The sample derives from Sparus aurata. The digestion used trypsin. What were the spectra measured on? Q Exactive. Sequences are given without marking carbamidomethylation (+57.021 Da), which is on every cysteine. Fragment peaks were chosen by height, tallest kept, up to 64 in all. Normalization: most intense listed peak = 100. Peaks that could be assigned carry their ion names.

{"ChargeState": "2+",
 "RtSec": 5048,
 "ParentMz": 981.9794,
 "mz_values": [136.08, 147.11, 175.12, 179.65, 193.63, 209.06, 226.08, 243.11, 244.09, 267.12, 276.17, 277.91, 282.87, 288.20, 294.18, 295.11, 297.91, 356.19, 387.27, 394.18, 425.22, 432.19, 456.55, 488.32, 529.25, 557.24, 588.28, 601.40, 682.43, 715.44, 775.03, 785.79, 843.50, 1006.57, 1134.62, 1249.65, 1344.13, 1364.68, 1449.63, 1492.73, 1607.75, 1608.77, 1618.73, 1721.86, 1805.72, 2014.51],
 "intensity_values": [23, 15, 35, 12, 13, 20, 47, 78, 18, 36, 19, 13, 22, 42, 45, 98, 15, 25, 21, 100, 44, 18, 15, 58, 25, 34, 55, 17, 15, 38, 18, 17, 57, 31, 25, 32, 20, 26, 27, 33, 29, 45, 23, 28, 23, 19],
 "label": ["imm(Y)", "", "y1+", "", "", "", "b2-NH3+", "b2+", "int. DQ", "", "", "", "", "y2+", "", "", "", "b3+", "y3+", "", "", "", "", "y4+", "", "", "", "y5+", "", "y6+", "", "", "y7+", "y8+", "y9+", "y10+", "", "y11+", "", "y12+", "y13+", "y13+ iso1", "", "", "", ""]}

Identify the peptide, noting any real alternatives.
NQLDQDDQYQNITVLR (99%)

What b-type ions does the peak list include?
b2 and b3.